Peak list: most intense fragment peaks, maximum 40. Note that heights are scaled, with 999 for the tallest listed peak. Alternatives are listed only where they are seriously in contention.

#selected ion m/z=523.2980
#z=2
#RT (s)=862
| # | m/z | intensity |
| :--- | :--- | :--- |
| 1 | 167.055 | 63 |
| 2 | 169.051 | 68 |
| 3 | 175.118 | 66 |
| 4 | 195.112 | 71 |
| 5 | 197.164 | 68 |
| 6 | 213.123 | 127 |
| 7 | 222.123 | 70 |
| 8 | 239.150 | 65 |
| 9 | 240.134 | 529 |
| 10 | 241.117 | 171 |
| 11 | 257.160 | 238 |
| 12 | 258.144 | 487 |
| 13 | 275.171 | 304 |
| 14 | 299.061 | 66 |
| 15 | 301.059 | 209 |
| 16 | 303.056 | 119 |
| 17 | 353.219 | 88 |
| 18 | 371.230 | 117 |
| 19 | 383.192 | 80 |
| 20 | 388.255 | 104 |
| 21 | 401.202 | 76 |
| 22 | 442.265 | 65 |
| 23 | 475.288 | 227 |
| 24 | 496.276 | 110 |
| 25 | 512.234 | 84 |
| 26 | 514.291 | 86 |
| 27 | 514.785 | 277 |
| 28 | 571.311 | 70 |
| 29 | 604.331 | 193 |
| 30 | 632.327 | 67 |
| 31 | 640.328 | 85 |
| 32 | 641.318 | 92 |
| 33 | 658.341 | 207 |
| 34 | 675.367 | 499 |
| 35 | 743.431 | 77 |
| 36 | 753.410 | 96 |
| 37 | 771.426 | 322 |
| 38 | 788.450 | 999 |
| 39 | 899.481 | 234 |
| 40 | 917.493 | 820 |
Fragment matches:
* 275.171 = y2
* 388.255 = y3
* 475.288 = y4
* 604.331 = y5
* 675.367 = y6
* 788.450 = y7
* 917.493 = y8
* 258.144 = b2
* 371.230 = b3
* 442.265 = b4
* 571.311 = b5
* 658.341 = b6
* 771.426 = b7
* 899.481 = b8
* 257.160 = y2-H2O
* 240.134 = b2-H2O
* 241.117 = b2-NH3
* 353.219 = b3-H2O
* 213.123 = b4-NH3²⁺
* 640.328 = b6-H2O
* 641.318 = b6-NH3
* 753.410 = b7-H2O
* 743.431 = a7
* 514.291 = precursor-H2O²⁺
* 514.785 = precursor-NH3²⁺
* 401.202 = int(LAES)
Possible identities:
1. KELAESIQK (confidence 99%)
Mods: none
Error: -0.1 ppm
Matched intensity: 85%
Bond coverage: 8 of 8
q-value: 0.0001
Neutral mass: 1044.581 Da

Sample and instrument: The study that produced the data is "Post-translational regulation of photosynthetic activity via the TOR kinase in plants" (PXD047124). Species sampled: Nicotiana benthamiana. Enzyme used for proteolysis: trypsin. The instrument in this experiment was Q Exactive; ions were fragmented by HCD.